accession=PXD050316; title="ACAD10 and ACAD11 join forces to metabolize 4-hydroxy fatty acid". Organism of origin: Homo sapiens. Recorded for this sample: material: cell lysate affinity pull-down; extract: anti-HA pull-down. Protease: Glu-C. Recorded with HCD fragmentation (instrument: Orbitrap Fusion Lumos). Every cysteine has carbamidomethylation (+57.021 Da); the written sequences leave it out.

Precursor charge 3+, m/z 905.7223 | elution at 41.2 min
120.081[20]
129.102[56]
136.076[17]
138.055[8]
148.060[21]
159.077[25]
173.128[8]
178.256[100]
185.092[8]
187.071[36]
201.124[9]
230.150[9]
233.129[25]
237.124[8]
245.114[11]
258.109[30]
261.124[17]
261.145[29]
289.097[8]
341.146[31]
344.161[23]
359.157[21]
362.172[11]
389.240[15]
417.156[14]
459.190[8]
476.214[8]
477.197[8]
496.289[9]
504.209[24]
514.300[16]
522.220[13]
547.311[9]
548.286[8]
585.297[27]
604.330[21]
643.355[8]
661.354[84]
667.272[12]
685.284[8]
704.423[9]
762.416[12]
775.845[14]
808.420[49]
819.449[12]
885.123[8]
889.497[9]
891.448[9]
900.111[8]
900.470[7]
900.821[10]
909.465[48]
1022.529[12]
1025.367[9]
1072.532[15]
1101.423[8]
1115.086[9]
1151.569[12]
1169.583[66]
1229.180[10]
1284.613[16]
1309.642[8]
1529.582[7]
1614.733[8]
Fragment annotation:
  148.060 y1
  261.145 y2
  389.240 y3
  547.311 y5
  604.330 y6
  661.354 y7
  808.420 y8
  909.465 y9
  1072.532 y10
  1169.583 y11
  585.297 y11++
  1284.613 y12
  1614.733 y15
  187.071 b2
  258.109 b3
  359.157 b4
  522.220 b5
  685.284 b6
  1101.423 b9
  1151.569 y11-H2O
  341.146 b4-H2O
  504.209 b5-H2O
  667.272 b6-H2O
  159.077 a2
  230.150 int(TK)
  233.129 int(PY-CO)
  261.124 int(PY)
  289.097 int(CQ)
  344.161 int(PYT-H2O)
  362.172 int(PYT)
  417.156 int(CQQ)
  477.197 int(DPYT)
  120.081 imm(F)
  136.076 imm(Y)
Candidates, best first: {"DAATYYCQQSNEDPYTFGGGTKLE": "99%"}
Chemical formula: C117H167N29O44S
Theoretical neutral mass: 2714.1442 Da
Error: +0.3 ppm
Matched intensity: 65%
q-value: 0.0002